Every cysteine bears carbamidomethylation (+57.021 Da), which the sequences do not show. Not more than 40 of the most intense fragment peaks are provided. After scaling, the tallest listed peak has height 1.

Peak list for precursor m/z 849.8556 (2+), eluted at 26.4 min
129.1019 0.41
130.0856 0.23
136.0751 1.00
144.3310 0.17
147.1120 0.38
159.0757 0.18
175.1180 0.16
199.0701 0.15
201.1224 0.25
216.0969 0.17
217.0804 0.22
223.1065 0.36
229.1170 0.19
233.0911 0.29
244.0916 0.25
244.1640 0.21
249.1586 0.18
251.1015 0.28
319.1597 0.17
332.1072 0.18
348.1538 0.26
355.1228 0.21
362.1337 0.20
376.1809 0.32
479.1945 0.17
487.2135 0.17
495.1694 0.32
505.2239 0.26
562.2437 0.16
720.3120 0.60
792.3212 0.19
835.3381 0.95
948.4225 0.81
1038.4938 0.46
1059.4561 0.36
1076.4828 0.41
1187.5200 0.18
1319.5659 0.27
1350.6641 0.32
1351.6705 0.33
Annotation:
  147.11 y1
  376.18 y3
  505.22 y4
  720.31 y6
  835.34 y7
  948.42 y8
  1076.48 y9
  1319.57 y11
  251.10 b2
  495.17 b4
  129.10 y1-H2O
  130.09 y1-NH3
  487.21 y4-H2O
  1059.46 y9-NH3
  1187.52 y10-NH3
  233.09 b2-H2O
  362.13 b3-H2O
  223.11 a2
  199.07 int(SE-H2O)
  201.12 int(LD-CO)
  216.10 int(SQ)
  217.08 int(SE)
  229.12 int(LD)
  244.09 int(DQ)
  332.11 int(SED)
  136.08 imm(Y)
ID: YSEDQQLDSQENDK
Certainty: secure, 99%
PTMs: none; Matched intensity: 74%; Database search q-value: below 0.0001; Source protein: B30.2/SPRY domain-containing protein (LOC115567153, A0A671VHW8); Organism: Sparus aurata

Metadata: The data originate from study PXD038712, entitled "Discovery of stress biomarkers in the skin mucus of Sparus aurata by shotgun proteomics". The sample comes from Sparus aurata. The sample: material: skin mucus; treatment: hypoxia. Peptides were generated by digestion with trypsin. These spectra were measured on Q Exactive.